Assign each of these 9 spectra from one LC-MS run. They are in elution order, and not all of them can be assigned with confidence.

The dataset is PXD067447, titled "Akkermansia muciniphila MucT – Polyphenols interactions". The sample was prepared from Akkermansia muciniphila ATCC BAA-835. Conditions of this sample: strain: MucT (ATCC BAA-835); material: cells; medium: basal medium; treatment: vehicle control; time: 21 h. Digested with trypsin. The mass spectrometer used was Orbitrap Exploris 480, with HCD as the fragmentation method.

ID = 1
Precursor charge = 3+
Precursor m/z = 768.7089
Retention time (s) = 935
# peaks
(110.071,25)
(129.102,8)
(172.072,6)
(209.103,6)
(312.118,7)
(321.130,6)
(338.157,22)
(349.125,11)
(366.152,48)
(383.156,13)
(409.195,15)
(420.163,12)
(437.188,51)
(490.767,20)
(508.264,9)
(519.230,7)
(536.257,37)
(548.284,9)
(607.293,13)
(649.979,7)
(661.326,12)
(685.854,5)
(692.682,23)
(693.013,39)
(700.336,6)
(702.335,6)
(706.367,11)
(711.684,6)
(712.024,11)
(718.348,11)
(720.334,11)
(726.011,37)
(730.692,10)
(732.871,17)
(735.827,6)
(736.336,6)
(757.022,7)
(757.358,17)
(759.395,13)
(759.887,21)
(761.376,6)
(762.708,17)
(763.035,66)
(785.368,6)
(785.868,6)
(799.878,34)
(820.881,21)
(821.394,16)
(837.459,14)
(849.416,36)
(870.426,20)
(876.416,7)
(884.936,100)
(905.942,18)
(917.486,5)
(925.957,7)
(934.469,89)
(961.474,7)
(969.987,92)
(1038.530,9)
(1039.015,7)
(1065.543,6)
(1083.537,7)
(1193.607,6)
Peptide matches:
1) NGGHAVAVYNPEDETGRSFRK - firm
Modifications: none; Protein's organism: Akkermansia muciniphila; Observed mass: 2303.105 Da
Ions assigned: 110.071 H immonium | 129.102 y1-18 | 172.072 b2 | 209.103 internal-HA | 338.157 a4 | 349.125 b4-17 | 366.152 b4 | 409.195 a5 | 420.163 b5-17 | 437.188 b5 | 490.767 y8^2 | 508.264 a6 | 519.230 b6-17 | 536.257 b6 | 548.284 y9^2 | 607.293 b7 | 661.326 y11^2 | 692.682 y18^3 | 693.013 y18^3 iso1 | 706.367 b8 | 711.684 y19^3 | 712.024 y19^3 iso1 | 718.348 y12^2 | 730.692 y20^3 | 762.708 p-18^3 | 763.035 p-17^3 | 799.878 y13^2 | 849.416 y14^2 | 876.416 y15-17^2 | 884.936 y15^2 | 925.957 y16-17^2 | 934.469 y16^2 | 961.474 y17-17^2 | 969.987 y17^2 | 1038.530 y18^2

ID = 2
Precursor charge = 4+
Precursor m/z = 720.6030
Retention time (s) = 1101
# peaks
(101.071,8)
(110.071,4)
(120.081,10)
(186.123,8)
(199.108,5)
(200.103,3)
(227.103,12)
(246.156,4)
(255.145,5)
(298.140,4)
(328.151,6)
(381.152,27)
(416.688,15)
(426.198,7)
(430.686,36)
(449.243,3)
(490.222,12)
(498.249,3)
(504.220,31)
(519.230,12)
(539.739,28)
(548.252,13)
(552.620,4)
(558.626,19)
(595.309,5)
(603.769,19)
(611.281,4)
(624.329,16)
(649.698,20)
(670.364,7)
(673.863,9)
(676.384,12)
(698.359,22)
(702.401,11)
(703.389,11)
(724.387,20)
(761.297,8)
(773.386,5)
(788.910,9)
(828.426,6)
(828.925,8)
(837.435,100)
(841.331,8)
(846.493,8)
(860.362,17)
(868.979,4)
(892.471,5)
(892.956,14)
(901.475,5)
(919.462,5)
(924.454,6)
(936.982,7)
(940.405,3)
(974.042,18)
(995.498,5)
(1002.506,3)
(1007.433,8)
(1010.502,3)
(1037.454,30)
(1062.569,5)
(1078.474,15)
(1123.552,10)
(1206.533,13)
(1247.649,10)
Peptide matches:
1) HEQHGGDVFAQPETVGGASEGPFNKRK - good
Modifications: none; Protein's organism: Akkermansia muciniphila; Observed mass: 2878.383 Da
Ions assigned: 101.071 Q immonium | 110.071 H immonium | 120.081 F immonium | 199.108 internal-PE-28 | 200.103 internal-AQ | 227.103 internal-PE | 328.151 internal-PET | 381.152 b7^2 | 426.198 internal-AQPE | 430.686 b8^2 | 504.220 b9^2 | 539.739 b10^2 | 558.626 y16^3 | 603.769 b11^2 | 624.329 y12^2 | 673.863 y13^2 | 724.387 y14^2 | 761.297 b7 | 788.910 y15^2 | 828.426 y16-18^2 | 828.925 y16-17^2 | 837.435 y16^2 | 846.493 y7 | 860.362 b8 | 892.956 y17-17^2 | 936.982 y18^2 | 1007.433 b9 | 1037.454 b21-17^2 | 1062.569 y9 | 1078.474 b10 | 1206.533 b11 | 1247.649 y12
Probable co-eluting peptide: AGRGENIPEAQPVDDSYDAR [z=3] - 246.156 y2 | 611.281 y5 | 698.359 b7 | 841.331 y7 | 924.454 b9 | 940.405 y8 | 995.498 b10 | 1123.552 b11

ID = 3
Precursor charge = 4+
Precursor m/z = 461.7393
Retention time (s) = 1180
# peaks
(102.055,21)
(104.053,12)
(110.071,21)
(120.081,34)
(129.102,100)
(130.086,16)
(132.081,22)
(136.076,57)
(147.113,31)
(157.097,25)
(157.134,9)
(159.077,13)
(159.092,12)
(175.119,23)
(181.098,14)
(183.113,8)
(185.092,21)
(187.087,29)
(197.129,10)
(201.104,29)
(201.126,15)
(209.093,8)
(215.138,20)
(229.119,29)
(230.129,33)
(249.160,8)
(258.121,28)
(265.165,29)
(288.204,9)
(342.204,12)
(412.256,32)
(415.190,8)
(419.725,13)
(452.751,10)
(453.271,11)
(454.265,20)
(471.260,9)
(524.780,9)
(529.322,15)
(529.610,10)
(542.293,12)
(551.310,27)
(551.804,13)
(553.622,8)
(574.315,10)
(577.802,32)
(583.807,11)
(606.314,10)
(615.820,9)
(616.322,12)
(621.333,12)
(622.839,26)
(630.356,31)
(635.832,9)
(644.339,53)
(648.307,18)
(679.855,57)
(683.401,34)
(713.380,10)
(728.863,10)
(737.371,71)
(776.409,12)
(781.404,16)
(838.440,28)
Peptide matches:
1) AWLDAGEGGKARENLEK - good
Modifications: none; Protein's organism: Akkermansia muciniphila; Observed mass: 1842.928 Da
Ions assigned: 102.055 E immonium | 129.102 y1-18 | 130.086 y1-17 | 147.113 y1 | 159.092 W immonium | 230.129 a2 | 258.121 b2 | 529.610 y15^3 | 542.293 y10-18^2 | 551.310 y10^2 | 615.820 y11^2 | 616.322 y11^2 iso1 | 635.832 y12-17^2 | 644.339 y12^2 | 679.855 y13^2 | 728.863 y14-17^2 | 737.371 y14^2

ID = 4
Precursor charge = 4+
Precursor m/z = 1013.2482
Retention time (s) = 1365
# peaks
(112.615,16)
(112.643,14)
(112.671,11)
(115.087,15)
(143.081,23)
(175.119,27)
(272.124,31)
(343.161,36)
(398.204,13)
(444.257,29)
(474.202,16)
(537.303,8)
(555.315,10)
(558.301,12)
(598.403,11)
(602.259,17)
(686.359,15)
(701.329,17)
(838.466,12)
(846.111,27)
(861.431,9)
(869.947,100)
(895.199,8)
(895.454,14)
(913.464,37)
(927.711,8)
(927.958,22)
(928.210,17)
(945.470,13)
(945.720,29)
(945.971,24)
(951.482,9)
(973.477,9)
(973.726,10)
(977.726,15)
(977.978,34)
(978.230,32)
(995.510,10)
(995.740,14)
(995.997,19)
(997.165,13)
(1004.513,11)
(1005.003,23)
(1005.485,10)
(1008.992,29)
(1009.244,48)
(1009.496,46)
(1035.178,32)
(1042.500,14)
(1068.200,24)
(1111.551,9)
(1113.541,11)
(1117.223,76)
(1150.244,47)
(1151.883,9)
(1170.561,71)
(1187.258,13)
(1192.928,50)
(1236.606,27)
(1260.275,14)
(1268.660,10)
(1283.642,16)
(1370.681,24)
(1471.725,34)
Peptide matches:
1) AAEAMQVFVNHNSDQGPNGHGYRREESVEIEPVVKR - good
Modifications: none; Protein's organism: Akkermansia muciniphila; Observed mass: 4048.964 Da
Ions assigned: 115.087 a2 | 143.081 b2 | 175.119 y1 | 272.124 b3 | 343.161 b4 | 474.202 b5 | 598.403 y5 | 602.259 b6 | 701.329 b7 | 846.111 y22^3 | 913.464 y24^3 | 945.470 y33^4 | 945.720 y33^4 iso1 | 945.971 y33^4 iso2 | 951.482 y25^3 | 977.726 y34^4 | 977.978 y34^4 iso1 | 978.230 y34^4 iso2 | 997.165 y26^3 | 1008.992 p-17^4 | 1009.244 p-17^4 iso1 | 1009.496 p-17^4 iso2 | 1035.178 y27^3 | 1068.200 y28^3 | 1117.223 y29^3 | 1150.244 y30^3 | 1192.928 y31^3 | 1236.606 y32^3 | 1260.275 y33^3 | 1268.660 y22^2

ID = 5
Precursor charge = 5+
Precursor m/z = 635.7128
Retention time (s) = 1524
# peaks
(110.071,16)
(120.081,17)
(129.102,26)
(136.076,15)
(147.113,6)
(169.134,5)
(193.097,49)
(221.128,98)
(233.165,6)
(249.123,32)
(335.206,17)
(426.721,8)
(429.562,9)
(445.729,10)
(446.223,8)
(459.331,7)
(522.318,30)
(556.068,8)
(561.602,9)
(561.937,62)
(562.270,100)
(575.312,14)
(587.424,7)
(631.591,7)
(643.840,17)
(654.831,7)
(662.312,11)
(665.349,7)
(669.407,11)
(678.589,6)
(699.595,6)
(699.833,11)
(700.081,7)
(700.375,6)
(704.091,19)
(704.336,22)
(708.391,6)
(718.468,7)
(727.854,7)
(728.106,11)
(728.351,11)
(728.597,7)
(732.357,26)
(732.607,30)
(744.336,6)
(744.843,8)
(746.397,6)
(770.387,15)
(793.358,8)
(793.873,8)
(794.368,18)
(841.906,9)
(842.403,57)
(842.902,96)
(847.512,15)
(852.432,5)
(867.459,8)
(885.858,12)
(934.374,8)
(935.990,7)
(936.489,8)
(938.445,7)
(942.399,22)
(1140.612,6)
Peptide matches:
1) TFICSEKEEDAGPTNHWADPVEMKAKLK - good
Modifications: none; Protein's organism: Akkermansia muciniphila; Observed mass: 3173.528 Da
Ions assigned: 110.071 H immonium | 120.081 F immonium | 129.102 y1-18 | 147.113 y1 | 221.128 a2 | 249.123 b2 | 459.331 y4 | 522.318 y9^2 | 587.424 y5 | 708.391 y12^2 | 718.468 y6 | 847.512 y7 | 938.445 b8

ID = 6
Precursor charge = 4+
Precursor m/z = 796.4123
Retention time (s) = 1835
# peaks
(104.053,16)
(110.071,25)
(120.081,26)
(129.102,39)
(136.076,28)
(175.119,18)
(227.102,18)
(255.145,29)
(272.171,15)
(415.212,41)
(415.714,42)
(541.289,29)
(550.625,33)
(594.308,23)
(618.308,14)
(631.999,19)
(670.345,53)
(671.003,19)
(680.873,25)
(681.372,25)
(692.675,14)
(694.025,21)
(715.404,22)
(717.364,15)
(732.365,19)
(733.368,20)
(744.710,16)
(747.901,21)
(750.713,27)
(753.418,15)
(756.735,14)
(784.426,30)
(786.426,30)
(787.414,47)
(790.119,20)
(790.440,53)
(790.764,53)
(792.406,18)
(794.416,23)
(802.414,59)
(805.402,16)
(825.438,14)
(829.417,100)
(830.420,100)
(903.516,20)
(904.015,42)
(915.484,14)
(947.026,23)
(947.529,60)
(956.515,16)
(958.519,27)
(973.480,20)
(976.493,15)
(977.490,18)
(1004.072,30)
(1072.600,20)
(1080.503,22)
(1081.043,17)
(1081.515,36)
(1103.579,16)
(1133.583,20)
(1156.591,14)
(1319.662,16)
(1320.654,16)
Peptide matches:
1) RRVERGEAPLFNSHMLDASTLPMAENLK - good
Modifications: none; Protein's organism: Akkermansia muciniphila; Observed mass: 3181.620 Da
Ions assigned: 104.053 M immonium | 110.071 H immonium | 120.081 F immonium | 129.102 y1-18 | 550.625 b14^3 | 594.308 b15^3 | 631.999 b16^3 | 670.345 b17^3 | 694.025 b18^3 | 747.901 b13-18^2 | 794.416 b21^3 | 802.414 y7 | 825.438 b14^2 | 829.417 y23^3 | 1103.579 y10

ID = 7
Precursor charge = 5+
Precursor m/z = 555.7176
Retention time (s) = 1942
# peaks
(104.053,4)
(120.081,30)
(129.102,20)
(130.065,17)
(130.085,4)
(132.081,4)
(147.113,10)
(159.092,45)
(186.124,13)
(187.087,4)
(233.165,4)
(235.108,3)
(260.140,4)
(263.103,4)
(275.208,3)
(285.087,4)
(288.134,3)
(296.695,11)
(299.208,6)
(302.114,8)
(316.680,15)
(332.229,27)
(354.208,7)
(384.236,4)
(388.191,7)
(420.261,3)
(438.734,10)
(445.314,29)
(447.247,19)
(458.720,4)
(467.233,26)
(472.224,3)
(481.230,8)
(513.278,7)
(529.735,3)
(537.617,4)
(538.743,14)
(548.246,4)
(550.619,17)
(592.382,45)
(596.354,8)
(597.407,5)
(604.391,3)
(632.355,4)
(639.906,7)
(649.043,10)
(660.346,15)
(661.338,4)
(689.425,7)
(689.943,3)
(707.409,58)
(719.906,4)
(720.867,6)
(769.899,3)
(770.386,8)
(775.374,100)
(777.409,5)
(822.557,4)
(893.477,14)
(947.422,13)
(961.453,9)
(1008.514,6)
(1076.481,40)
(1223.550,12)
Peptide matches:
1) TWKPLGPETAGMQVAWKAPKPVLLR - good
Modifications: none; Protein's organism: Akkermansia muciniphila; Observed mass: 2773.552 Da
Ions assigned: 104.053 M immonium | 159.092 W immonium | 260.140 a2 | 288.134 b2 | 299.208 y5^2 | 513.278 b4 | 597.407 y5 | 604.391 y10^2 | 639.906 y11^2 | 822.557 y7

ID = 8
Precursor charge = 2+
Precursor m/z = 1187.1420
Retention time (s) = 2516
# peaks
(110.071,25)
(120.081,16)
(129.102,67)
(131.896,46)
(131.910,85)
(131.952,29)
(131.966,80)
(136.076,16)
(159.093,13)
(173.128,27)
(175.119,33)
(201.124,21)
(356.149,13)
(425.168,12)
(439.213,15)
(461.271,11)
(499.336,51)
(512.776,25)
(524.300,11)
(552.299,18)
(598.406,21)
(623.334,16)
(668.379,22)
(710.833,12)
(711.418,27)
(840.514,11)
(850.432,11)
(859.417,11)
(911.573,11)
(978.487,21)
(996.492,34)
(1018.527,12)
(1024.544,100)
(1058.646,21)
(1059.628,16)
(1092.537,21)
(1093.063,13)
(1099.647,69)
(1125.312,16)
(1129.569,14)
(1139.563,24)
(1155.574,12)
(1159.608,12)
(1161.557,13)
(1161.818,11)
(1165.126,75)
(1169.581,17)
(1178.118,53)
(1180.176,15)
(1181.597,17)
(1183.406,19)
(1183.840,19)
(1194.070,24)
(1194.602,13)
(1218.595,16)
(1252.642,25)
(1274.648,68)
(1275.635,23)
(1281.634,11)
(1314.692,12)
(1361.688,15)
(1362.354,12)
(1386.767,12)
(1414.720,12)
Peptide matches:
1) TAPRIEAYGTVDELNSLIGVVR - tentative
Observed mass: 2372.269 Da
Ions assigned: 136.076 Y immonium | 175.119 y1 | 668.379 b6 | 850.432 b16-18^2 | 859.417 b16^2 | 1099.647 y10 | 1159.608 b11 | 1178.118 p-18^2 | 1274.648 b12
Probable co-eluting peptide: LGMHLAGTSQPEESISYFDEILDPSEPDPVRK [z=3] - 439.213 b4 | 499.336 y4 | 552.299 b5 | 623.334 b6 | 711.418 y6 | 996.492 b10 | 1024.544 y9 | 1139.563 y10

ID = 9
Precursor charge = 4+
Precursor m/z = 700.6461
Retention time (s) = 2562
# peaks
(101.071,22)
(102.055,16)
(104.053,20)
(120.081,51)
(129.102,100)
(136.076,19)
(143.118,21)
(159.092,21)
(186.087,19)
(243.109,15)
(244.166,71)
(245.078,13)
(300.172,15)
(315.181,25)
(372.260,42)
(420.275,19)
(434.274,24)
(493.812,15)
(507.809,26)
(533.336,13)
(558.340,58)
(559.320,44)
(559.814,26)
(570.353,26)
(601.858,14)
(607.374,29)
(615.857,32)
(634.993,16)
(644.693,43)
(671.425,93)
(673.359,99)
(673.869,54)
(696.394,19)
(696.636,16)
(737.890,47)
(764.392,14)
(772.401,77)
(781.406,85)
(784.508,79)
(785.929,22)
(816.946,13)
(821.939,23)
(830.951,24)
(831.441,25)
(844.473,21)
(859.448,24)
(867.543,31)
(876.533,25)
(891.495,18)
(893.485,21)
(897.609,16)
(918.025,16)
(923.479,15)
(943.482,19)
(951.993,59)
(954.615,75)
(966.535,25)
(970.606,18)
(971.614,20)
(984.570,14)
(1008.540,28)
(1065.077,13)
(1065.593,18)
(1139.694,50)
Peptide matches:
1) KLGRELGLFCIDESVGQGLILWKPK - firm
Modifications: none; Protein's organism: Akkermansia muciniphila; Observed mass: 2798.555 Da
Ions assigned: 101.071 Q immonium | 102.055 E immonium | 120.081 F immonium | 129.102 y1-18 | 159.092 W immonium | 186.087 internal-GQ | 243.109 internal-GQG | 244.166 y2 | 245.078 internal-DE | 300.172 internal-LW | 315.181 internal-WK | 372.260 y3 | 434.274 b8^2 | 507.809 b9^2 | 558.340 y4 | 559.320 b10^2 | 570.353 y10^2 | 615.857 b11^2 | 634.993 b18^3 | 671.425 y5 | 696.394 p-17^4 | 737.890 b13^2 | 772.401 b14-18^2 | 781.406 b14^2 | 784.508 y6 | 821.939 b15-18^2 | 859.448 b16^2 | 867.543 b8 | 893.485 y16^2 | 923.479 b17^2 | 943.482 b18-17^2 | 951.993 b18^2 | 954.615 y8 | 1008.540 b19^2 | 1065.077 b20^2 | 1139.694 y10